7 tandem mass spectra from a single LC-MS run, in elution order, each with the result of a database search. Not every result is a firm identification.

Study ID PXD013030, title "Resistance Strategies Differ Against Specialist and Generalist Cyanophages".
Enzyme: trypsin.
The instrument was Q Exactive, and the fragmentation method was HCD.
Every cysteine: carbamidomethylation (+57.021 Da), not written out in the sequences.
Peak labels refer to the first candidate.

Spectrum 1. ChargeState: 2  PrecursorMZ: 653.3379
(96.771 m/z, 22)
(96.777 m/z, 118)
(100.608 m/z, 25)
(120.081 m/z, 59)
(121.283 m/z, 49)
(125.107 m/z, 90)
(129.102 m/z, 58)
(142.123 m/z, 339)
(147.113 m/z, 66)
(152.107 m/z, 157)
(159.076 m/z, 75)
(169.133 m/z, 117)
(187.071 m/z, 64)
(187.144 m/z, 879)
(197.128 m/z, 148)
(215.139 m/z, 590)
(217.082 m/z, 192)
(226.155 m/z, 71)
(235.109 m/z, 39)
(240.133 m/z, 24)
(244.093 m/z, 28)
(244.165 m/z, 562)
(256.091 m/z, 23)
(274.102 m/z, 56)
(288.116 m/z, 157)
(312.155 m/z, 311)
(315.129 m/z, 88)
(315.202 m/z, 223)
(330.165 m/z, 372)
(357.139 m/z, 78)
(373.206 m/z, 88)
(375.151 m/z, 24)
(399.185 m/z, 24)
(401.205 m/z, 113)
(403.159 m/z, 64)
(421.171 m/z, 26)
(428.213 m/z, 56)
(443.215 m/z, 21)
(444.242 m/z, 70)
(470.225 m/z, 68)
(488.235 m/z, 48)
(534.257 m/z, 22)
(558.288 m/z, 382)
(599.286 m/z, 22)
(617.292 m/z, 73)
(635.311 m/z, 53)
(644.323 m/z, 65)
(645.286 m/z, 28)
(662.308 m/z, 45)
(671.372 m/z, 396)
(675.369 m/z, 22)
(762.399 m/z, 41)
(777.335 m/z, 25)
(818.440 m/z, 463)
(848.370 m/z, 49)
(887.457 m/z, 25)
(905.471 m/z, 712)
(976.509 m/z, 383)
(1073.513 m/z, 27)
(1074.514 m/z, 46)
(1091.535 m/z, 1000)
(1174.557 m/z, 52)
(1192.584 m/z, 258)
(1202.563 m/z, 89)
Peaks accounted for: F immonium at 120.08, y1-H2O at 129.10, y1 at 147.11, internal AS at 159.08, internal N[Deamidated]A at 187.07, a2 at 187.14, b2-H2O at 197.13, b2 at 215.14, internal TN[Deamidated] at 217.08, y2-H2O at 226.16, internal SF at 235.11, internal NE at 244.09, y2 at 244.17, internal N[Deamidated]AS-H2O at 256.09, internal N[Deamidated]AS at 274.10, internal TN[Deamidated]A at 288.12, b3-H2O at 312.16, internal NEA at 315.13, y3 at 315.20, b3 at 330.17, a4 at 373.21, internal TN[Deamidated]AS at 375.15, b4 at 401.21, internal N[Deamidated]ASF at 421.17, internal INEA at 428.21, y4 at 444.24, b5-H2O at 470.23, b5 at 488.24, y5 at 558.29, b6-H2O at 617.29, y6 at 671.37, y7 at 818.44, y8-H2O at 887.46, y8 at 905.47, y9 at 976.51, y10-NH3 at 1074.51, y10 at 1091.54, y11 at 1192.58
Proposed peptides:
- LTN[Deamidated]ASFINEAPK: 0.99
Chemical formula: C58H92N14O20
Share of listed intensity explained: 83%
Bonds covered: 11 of 11

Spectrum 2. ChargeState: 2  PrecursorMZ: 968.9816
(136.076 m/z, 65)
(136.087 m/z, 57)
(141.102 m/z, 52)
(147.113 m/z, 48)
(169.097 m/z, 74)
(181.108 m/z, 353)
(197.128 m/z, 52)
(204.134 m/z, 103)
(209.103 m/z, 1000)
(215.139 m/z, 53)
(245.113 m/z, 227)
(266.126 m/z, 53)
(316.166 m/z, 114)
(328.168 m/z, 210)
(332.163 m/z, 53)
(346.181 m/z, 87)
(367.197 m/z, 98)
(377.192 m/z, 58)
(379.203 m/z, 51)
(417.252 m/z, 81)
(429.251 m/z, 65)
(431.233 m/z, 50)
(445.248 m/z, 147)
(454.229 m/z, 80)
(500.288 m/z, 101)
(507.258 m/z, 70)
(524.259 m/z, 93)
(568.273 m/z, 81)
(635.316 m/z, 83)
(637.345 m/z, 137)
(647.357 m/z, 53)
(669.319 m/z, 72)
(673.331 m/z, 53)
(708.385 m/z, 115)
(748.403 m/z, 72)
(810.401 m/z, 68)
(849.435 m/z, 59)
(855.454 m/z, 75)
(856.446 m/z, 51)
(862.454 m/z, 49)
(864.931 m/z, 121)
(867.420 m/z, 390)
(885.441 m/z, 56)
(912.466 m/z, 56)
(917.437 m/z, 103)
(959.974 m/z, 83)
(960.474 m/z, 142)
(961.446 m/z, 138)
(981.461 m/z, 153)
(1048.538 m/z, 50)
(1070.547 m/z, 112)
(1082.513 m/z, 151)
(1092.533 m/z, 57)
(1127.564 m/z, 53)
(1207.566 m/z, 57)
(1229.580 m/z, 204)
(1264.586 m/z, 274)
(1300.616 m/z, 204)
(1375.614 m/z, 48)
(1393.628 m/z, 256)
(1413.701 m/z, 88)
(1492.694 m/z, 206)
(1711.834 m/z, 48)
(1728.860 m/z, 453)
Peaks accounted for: no assignments
Proposed peptides: none found

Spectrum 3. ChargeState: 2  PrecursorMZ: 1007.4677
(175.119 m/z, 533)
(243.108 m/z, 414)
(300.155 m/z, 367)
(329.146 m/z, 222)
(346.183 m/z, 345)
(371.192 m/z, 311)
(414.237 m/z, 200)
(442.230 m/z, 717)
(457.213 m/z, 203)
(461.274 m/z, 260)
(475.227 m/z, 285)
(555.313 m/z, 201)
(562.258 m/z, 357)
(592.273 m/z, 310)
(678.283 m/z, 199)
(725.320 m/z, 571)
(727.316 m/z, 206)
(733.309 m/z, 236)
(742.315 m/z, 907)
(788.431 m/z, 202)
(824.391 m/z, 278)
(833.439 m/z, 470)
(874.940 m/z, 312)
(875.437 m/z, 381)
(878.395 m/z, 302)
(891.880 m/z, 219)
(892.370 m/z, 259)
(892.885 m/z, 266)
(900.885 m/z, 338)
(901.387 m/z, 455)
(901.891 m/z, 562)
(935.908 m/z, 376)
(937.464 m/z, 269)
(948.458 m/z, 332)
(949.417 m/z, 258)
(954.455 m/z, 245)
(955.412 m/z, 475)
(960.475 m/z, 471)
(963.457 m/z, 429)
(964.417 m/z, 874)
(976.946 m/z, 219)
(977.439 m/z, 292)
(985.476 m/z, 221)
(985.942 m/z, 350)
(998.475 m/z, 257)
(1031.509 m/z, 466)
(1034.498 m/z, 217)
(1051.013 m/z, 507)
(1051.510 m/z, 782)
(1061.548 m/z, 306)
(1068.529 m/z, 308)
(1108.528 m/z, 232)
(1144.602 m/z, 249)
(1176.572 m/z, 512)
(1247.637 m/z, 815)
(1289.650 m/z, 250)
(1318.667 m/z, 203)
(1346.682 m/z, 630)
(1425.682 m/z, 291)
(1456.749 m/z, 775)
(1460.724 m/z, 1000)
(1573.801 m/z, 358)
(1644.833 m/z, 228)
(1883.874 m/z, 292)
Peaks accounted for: y1 at 175.12, y3 at 346.18, y4-H2O at 457.21, y4 at 475.23, y5 at 562.26, y6 at 725.32, y13-NH3(2+) at 742.32, y7 at 824.39, y16-NH3(2+) at 892.89, y16(2+) at 901.39, y16(2+) iso1 at 901.89, y8 at 937.46, y9-NH3 at 1034.50, y9 at 1051.51, y11 at 1247.64, y12 at 1318.67
Proposed peptides:
- LVPGFEAPVNLVYSEGNR plus an iron(III) ion in place of three protons (+52.911 Da), site not determined: 0.90

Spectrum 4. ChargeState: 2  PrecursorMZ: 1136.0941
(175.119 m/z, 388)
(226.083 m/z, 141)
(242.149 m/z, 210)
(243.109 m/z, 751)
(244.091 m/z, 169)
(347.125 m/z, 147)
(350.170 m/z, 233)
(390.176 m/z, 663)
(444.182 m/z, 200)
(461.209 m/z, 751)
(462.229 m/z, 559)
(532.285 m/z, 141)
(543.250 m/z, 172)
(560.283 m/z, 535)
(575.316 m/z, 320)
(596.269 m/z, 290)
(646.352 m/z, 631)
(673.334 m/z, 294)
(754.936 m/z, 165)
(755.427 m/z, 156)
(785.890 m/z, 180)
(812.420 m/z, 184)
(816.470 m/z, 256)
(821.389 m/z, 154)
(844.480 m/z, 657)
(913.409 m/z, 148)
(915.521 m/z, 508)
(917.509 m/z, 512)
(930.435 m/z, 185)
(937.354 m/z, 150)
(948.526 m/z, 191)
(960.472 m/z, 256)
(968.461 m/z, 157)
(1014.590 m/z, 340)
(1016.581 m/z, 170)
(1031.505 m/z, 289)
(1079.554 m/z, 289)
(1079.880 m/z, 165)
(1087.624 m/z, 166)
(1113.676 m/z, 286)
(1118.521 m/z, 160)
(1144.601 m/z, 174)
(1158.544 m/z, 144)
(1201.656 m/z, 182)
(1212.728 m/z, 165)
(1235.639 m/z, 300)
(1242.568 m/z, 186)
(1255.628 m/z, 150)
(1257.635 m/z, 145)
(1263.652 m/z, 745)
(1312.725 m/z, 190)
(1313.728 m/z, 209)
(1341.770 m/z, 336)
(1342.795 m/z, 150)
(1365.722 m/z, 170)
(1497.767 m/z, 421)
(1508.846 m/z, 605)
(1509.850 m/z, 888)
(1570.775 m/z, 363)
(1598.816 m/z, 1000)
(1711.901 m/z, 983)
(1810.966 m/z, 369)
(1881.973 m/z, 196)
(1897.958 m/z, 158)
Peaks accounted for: b2-NH3 at 226.08, internal GIA at 242.15, b2 at 243.11, b3 at 390.18, b4-NH3 at 444.18, b4 at 461.21, y5 at 462.23, a5 at 532.29, b5-NH3 at 543.25, b5 at 560.28, y6 at 575.32, y7 at 646.35, y9 at 816.47, y10 at 917.51, y11 at 1016.58, y12 at 1087.62, y13 at 1201.66, b13 at 1255.63, y17 at 1497.77, y18 at 1598.82, y19 at 1711.90, y20 at 1810.97
Proposed peptides:
- NQFAVLTN[Ammonia-loss]GAANAVTGIALGGSNK: 0.65
- anything else: 0.35

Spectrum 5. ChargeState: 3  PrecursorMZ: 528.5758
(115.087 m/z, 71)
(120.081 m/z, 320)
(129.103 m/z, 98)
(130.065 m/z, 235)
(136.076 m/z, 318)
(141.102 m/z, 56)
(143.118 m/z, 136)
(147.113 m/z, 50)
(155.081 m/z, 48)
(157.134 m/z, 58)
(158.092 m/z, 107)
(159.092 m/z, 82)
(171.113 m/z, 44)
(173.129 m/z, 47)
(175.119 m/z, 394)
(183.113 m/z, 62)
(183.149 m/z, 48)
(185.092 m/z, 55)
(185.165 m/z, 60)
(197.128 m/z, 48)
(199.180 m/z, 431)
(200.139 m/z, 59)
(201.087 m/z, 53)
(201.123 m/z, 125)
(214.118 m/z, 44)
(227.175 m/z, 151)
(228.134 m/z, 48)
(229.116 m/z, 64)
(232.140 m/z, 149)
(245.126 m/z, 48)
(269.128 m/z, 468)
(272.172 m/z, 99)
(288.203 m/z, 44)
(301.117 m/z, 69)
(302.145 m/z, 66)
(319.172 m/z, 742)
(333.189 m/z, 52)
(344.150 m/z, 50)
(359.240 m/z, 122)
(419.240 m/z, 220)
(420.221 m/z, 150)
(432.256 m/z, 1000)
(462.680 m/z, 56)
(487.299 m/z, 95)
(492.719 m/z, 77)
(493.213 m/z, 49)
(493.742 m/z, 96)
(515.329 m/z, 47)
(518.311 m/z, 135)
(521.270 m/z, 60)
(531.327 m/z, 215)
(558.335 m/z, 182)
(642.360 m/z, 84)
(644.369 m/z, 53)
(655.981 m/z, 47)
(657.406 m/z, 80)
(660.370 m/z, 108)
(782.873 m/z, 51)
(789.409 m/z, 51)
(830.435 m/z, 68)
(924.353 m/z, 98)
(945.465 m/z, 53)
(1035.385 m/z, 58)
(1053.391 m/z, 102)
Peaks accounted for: y1-NH3 at 158.09, internal SL-CO at 173.13, y1 at 175.12, internal SL-H2O at 183.11, a2 at 199.18, internal AE at 201.09, internal SL at 201.12, b2 at 227.18, internal EV at 229.12, y2 at 232.14, y3-NH3 at 302.15, y3 at 319.17, y4 at 432.26, y5 at 531.33, y6-H2O at 642.36, y6 at 660.37, y7 at 789.41, b8 at 924.35, b9-H2O at 1035.39, b9 at 1053.39
Proposed peptides:
- LLEDSLAEEVLSGR and an iron(III) ion in place of three protons (+52.911 Da), position not fixed by the fragments: 0.90

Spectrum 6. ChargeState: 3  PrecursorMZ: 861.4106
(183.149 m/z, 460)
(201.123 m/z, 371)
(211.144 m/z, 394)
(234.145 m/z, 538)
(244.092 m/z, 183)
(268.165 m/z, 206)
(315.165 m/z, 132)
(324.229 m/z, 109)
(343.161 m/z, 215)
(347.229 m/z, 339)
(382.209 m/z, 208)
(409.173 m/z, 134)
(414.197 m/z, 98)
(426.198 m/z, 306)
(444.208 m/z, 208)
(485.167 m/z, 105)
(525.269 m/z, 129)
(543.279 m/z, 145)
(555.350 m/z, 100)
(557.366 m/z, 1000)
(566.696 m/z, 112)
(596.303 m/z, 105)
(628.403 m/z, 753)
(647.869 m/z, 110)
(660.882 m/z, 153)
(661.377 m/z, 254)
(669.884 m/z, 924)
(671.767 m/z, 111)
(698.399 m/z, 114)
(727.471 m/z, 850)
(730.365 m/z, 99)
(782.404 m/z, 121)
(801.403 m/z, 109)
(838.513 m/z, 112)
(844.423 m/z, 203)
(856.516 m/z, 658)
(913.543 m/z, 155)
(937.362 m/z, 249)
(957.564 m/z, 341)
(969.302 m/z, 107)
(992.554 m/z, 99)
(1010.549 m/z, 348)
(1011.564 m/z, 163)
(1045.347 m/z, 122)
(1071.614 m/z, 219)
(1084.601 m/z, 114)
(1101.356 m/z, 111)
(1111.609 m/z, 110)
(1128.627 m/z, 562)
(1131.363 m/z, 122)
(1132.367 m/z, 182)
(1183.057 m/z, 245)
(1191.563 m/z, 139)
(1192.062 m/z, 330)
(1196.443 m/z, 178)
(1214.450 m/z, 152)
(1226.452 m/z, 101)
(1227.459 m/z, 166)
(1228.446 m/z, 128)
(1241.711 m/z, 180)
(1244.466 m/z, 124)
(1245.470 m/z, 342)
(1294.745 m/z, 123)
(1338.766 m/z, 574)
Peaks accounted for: internal LP-CO at 183.15, b2 at 201.12, internal LP at 211.14, y2 at 234.15, internal GGE at 244.09, internal PLG at 268.17, b4 at 315.17, internal LPL at 324.23, internal GGEV at 343.16, y3 at 347.23, internal PLGN at 382.21, b5-H2O at 426.20, b5 at 444.21, b6-H2O at 525.27, b6 at 543.28, y5 at 557.37, b7-H2O at 596.30, y6 at 628.40, y13-H2O(2+) at 660.88, y13-NH3(2+) at 661.38, y13(2+) at 669.88, y7 at 727.47, y8-H2O at 838.51, y8 at 856.52, y9 at 957.56, y10 at 1071.61, y11-NH3 at 1111.61, y11 at 1128.63, y23(2+) at 1191.56, y23(2+) iso1 at 1192.06, b12-H2O at 1226.45, y12 at 1241.71, b12 at 1244.47, y13 at 1338.77
Proposed peptides:
- SLGGEVAGEDYLPLGNTEVAPIISK plus an iron(III) ion in place of three protons (+52.911 Da), site not determined: 0.90

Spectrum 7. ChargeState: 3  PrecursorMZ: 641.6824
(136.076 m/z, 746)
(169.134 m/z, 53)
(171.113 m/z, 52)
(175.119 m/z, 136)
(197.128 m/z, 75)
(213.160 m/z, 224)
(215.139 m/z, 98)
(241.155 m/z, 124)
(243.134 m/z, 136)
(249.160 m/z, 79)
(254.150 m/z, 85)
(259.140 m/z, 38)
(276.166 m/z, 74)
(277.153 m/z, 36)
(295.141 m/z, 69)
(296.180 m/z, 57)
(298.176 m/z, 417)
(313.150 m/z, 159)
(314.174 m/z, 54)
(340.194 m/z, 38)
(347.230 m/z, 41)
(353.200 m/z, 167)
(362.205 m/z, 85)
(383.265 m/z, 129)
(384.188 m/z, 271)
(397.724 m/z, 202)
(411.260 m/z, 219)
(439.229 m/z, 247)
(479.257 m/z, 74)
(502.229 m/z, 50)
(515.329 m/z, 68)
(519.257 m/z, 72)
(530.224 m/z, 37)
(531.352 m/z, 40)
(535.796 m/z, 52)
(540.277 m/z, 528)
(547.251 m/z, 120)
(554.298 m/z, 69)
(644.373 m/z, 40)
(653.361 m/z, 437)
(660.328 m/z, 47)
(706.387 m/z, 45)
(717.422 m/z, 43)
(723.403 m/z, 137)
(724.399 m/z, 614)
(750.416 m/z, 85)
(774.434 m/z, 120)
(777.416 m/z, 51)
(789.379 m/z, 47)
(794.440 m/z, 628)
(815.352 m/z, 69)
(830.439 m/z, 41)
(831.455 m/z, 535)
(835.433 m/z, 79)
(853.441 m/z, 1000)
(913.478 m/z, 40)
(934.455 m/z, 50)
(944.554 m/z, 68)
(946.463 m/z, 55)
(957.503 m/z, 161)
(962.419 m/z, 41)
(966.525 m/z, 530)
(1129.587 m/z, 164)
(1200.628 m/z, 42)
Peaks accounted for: Y immonium at 136.08, internal LG at 171.11, y1 at 175.12, internal LT-H2O at 197.13, a2 at 213.16, internal LT at 215.14, b2 at 241.16, internal IE at 243.13, internal YI-CO at 249.16, y2-NH3 at 259.14, y2 at 276.17, internal YI at 277.15, internal PTN-H2O at 295.14, b3 at 298.18, internal PTN at 313.15, internal IEA at 314.17, a4 at 383.27, internal PTNA at 384.19, b4 at 411.26, y3 at 439.23, y4 at 540.28, internal PTNAY at 547.25, y5 at 653.36, b7 at 723.40, y6 at 724.40, b8-NH3 at 777.42, b8 at 794.44, y7-H2O at 835.43, y7 at 853.44, b9 at 957.50, y8 at 966.53, y9 at 1129.59, y10 at 1200.63
Proposed peptides:
- [Delta:H(2)C(2)]-TLGLPTNAYIEALTYTR: 0.50
- anything else: 0.50